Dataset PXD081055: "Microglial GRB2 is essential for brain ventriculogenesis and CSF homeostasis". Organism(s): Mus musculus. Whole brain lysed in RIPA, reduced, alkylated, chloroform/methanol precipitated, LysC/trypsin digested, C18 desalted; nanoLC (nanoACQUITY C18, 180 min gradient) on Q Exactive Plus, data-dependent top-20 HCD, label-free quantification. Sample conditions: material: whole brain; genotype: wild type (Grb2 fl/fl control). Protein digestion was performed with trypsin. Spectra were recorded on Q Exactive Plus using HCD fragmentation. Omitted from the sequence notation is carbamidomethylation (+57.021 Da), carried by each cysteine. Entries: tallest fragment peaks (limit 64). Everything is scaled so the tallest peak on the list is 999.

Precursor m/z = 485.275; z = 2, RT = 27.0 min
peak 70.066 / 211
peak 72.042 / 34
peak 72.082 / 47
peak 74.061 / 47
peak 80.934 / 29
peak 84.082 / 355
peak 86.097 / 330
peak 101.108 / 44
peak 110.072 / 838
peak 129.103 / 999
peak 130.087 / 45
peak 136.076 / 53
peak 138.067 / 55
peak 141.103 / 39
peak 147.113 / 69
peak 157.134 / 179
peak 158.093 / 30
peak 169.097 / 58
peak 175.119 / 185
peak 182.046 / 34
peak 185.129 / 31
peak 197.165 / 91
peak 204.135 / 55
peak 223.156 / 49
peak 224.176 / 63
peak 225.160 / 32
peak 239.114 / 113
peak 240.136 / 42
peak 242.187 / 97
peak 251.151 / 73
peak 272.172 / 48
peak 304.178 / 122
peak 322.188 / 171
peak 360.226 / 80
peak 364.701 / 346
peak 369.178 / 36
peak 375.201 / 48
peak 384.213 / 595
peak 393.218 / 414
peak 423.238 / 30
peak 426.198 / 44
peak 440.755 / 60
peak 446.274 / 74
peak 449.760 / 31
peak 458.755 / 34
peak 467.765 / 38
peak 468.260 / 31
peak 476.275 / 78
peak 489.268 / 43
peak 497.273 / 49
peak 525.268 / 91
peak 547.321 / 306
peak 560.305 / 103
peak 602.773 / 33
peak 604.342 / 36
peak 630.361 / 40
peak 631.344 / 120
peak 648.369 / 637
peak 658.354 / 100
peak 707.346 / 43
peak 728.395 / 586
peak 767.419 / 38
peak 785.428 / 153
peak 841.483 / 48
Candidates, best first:
  ALHTTASLR 99%
Mods: none
Calculated monoisotopic mass: 968.5403 Da
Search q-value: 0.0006
Neutral mass: 968.535 Da
Residues whose order the peaks leave open: A6-L8
Annotation: 74.061 [T immonium], 86.097 [L/I immonium], 110.072 [H immonium], 157.134 [a2], 158.093 [y1-NH3], 175.119 [y1], 185.129 [b2], 223.156 [int(LH-CO)], 239.114 [int(HT)], 251.151 [int(LH)], 304.178 [b3-H2O], 322.188 [b3], 384.213 [y7-H2O++], 393.218 [y7++], 423.238 [b4], 440.755 [y8-H2O++], 446.274 [y4], 449.760 [y8++], 476.275 [prec-H2O++], 547.321 [y5], 630.361 [y6-H2O], 631.344 [y6-NH3], 648.369 [y6], 767.419 [y7-H2O], 785.428 [y7]
Apparently also in the isolation window: KLPAAEGVGK, charge 2, m/z 485.29; its peaks: 147.113 [y1], 204.135 [y2], 242.187 [b2], 360.226 [y4], 489.268 [y5], 560.305 [y6], 728.395 [y8], 841.483 [y9]